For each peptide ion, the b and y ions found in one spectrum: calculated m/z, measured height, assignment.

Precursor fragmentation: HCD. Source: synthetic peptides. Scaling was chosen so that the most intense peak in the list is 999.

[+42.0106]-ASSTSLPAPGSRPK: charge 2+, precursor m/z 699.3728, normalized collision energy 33
1. {201.087, 40} [b2]
2. {244.166, 10} [y2]
3. {288.119, 120} [b3]
4. {389.167, 50} [b4]
5. {405.235, 60} [y8++]
6. {461.777, 20} [y9++]
7. {476.199, 20} [b5]
8. {544.320, 10} [y5]
9. {641.373, 210} [y6]
10. {712.410, 40} [y7]
11. {809.463, 999} [y8]
12. {922.547, 60} [y9]
13. {1009.579, 80} [y10]
14. {1110.627, 40} [y11]

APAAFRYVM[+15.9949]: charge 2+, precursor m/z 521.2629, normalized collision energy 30
1. {166.053, 160} [y1]
2. {169.097, 370} [b2]
3. {240.134, 200} [b3]
4. {265.122, 30} [y2]
5. {311.171, 80} [b4]
6. {401.699, 10} [y6++]
7. {437.218, 30} [y7++]
8. {438.740, 20} [b8++]
9. {485.744, 999} [y8++]
10. {584.286, 60} [y4]
11. {614.341, 20} [b6]
12. {731.354, 250} [y5]
13. {777.404, 20} [b7]
14. {802.392, 400} [y6]
15. {873.429, 659} [y7]
16. {876.473, 70} [b8]
17. {970.482, 50} [y8]

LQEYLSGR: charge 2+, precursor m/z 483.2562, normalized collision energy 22
1. {232.140, 20} [y2]
2. {242.150, 509} [b2]
3. {319.172, 110} [y3]
4. {371.193, 120} [b3]
5. {426.714, 130} [y7++]
6. {432.257, 110} [y4]
7. {534.256, 30} [b4]
8. {595.320, 240} [y5]
9. {647.340, 20} [b5]
10. {724.362, 999} [y6]
11. {852.421, 50} [y7]

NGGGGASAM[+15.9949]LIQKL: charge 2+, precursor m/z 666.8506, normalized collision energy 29
1. {172.072, 120} [b2]
2. {229.093, 240} [b3]
3. {260.197, 929} [y2]
4. {286.115, 180} [b4]
5. {343.136, 110} [b5]
6. {388.255, 509} [y3]
7. {414.173, 150} [b6]
8. {501.205, 70} [b7]
9. {501.340, 410} [y4]
10. {581.318, 60} [y12++]
11. {601.303, 60} [b13++]
12. {614.424, 240} [y5]
13. {719.278, 110} [b9]
14. {761.459, 280} [y6]
15. {832.362, 180} [b10]
16. {832.496, 340} [y7]
17. {919.528, 999} [y8]
18. {945.446, 320} [b11]
19. {990.565, 400} [y9]
20. {1047.587, 380} [y10]
21. {1073.504, 230} [b12]
22. {1104.608, 300} [y11]
23. {1161.630, 80} [y12]

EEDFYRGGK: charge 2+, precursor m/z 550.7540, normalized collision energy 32
1. {147.113, 120} [y1]
2. {259.092, 130} [b2]
3. {261.156, 90} [y3]
4. {364.198, 290} [y6++]
5. {417.257, 240} [y4]
6. {421.711, 270} [y7++]
7. {580.320, 779} [y5]
8. {727.389, 609} [y6]
9. {842.416, 999} [y7]
10. {954.395, 190} [b8]
11. {971.458, 160} [y8]

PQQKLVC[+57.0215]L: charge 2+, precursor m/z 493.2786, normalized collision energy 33
1. {132.102, 160} [y1]
2. {226.119, 490} [b2]
3. {292.133, 999} [y2]
4. {298.182, 30} [b5++]
5. {347.716, 90} [b6++]
6. {354.177, 310} [b3]
7. {391.201, 50} [y3]
8. {427.731, 50} [b7++]
9. {482.272, 270} [b4]
10. {595.356, 270} [b5]
11. {632.380, 120} [y5]
12. {694.425, 300} [b6]
13. {760.439, 210} [y6]
14. {854.455, 60} [b7]
15. {888.497, 150} [y7]

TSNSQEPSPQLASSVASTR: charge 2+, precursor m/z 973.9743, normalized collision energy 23
1. {175.119, 30} [y1]
2. {276.167, 40} [y2]
3. {363.199, 120} [y3]
4. {390.162, 40} [b4]
5. {434.236, 160} [y4]
6. {518.221, 100} [b5]
7. {533.304, 40} [y5]
8. {620.336, 70} [y6]
9. {647.263, 579} [b6]
10. {650.846, 40} [y13++]
11. {707.368, 150} [y7]
12. {715.368, 30} [y14++]
13. {778.405, 110} [y8]
14. {779.397, 80} [y15++]
15. {822.913, 70} [y16++]
16. {831.348, 130} [b8]
17. {879.935, 120} [y17++]
18. {891.489, 80} [y9]
19. {923.451, 20} [y18++]
20. {1056.459, 40} [b10]
21. {1116.601, 230} [y11]
22. {1169.543, 60} [b11]
23. {1203.633, 40} [y12]
24. {1240.580, 80} [b12]
25. {1300.686, 999} [y13]
26. {1327.612, 30} [b13]
27. {1414.645, 20} [b14]
28. {1429.728, 150} [y14]
29. {1513.713, 30} [b15]
30. {1584.750, 40} [b16]

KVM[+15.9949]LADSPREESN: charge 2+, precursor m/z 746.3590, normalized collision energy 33
1. {133.061, 143} [y1]
2. {220.093, 127} [y2]
3. {228.171, 286} [b2]
4. {375.206, 206} [b3]
5. {488.290, 111} [b4]
6. {559.327, 111} [b5]
7. {632.777, 79} [y11++]
8. {636.816, 159} [b11++]
9. {674.354, 317} [b6]
10. {680.332, 95} [b12++]
11. {731.332, 365} [y6]
12. {761.386, 63} [b7]
13. {818.364, 999} [y7]
14. {933.391, 650} [y8]
15. {1004.428, 840} [y9]
16. {1117.512, 555} [y10]
17. {1264.547, 317} [y11]
18. {1363.616, 111} [y12]

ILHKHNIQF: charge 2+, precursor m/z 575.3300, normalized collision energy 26
1. {166.086, 70} [y1]
2. {227.175, 90} [b2]
3. {294.145, 250} [y2]
4. {329.669, 20} [y5++]
5. {364.234, 180} [b3]
6. {372.219, 40} [b6++]
7. {407.229, 40} [y3]
8. {428.761, 100} [b7++]
9. {462.246, 889} [y7++]
10. {492.329, 100} [b4]
11. {492.791, 999} [b8++]
12. {518.788, 260} [y8++]
13. {658.331, 140} [y5]
14. {743.431, 120} [b6]
15. {786.426, 210} [y6]
16. {856.515, 509} [b7]
17. {923.485, 290} [y7]

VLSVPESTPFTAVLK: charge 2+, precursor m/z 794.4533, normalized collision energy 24
1. {213.160, 120} [b2]
2. {260.197, 10} [y2]
3. {300.192, 150} [b3]
4. {399.260, 80} [b4]
5. {595.327, 460} [y11++]
6. {644.861, 70} [y12++]
7. {775.471, 50} [y7]
8. {876.519, 20} [y8]
9. {963.551, 40} [y9]
10. {1092.594, 20} [y10]
11. {1189.646, 999} [y11]
12. {1288.715, 20} [y12]
13. {1375.747, 70} [y13]

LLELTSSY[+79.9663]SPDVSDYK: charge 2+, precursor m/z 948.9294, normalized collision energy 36
1. {147.113, 140} [y1]
2. {227.175, 999} [b2]
3. {310.176, 539} [y2]
4. {356.218, 599} [b3]
5. {425.203, 130} [y3]
6. {469.302, 40} [b4]
7. {512.235, 529} [y4]
8. {611.304, 410} [y5]
9. {726.330, 80} [y6]
10. {823.383, 579} [y7]
11. {892.387, 40} [y15++]
12. {910.415, 340} [y8]
13. {1153.445, 90} [y9]
14. {1240.477, 170} [y10]
15. {1327.509, 210} [y11]
16. {1428.557, 110} [y12]

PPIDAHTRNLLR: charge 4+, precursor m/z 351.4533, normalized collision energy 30
1. {175.119, 340} [y1]
2. {195.113, 10} [b2]
3. {288.203, 80} [y2]
4. {303.851, 150} [y7+++]
5. {308.197, 30} [b3]
6. {327.530, 70} [y8+++]
7. {365.872, 10} [y9+++]
8. {386.743, 310} [y6++]
9. {401.287, 50} [y3]
10. {403.567, 30} [y10+++]
11. {423.224, 150} [b4]
12. {435.918, 140} [y11+++]
13. {455.272, 140} [y7++]
14. {490.791, 669} [y8++]
15. {494.261, 30} [b5]
16. {515.330, 110} [y4]
17. {548.305, 999} [y9++]
18. {604.847, 759} [y10++]

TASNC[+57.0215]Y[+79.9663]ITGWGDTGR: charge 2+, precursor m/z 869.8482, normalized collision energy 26
1. {173.092, 70} [b2]
2. {175.119, 80} [y1]
3. {232.140, 80} [y2]
4. {333.188, 230} [y3]
5. {448.215, 70} [y4]
6. {505.237, 839} [y5]
7. {534.198, 70} [b5]
8. {683.268, 150} [y11++]
9. {691.316, 320} [y6]
10. {740.290, 200} [y12++]
11. {748.337, 819} [y7]
12. {777.227, 50} [b6]
13. {783.806, 509} [y13++]
14. {849.385, 999} [y8]
15. {890.311, 160} [b7]
16. {962.469, 420} [y9]
17. {991.359, 60} [b8]
18. {1048.380, 50} [b9]
19. {1205.499, 310} [y10]
20. {1234.460, 80} [b10]
21. {1365.529, 190} [y11]

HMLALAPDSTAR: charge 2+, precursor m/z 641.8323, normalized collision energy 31
1. {175.119, 120} [y1]
2. {269.107, 859} [b2]
3. {323.661, 10} [y6++]
4. {382.191, 150} [b3]
5. {434.236, 300} [y4]
6. {453.228, 260} [b4]
7. {566.312, 150} [b5]
8. {637.349, 170} [b6]
9. {646.315, 410} [y6]
10. {717.353, 420} [y7]
11. {830.437, 360} [y8]
12. {849.429, 30} [b8]
13. {901.474, 639} [y9]
14. {1014.558, 999} [y10]
15. {1145.598, 410} [y11]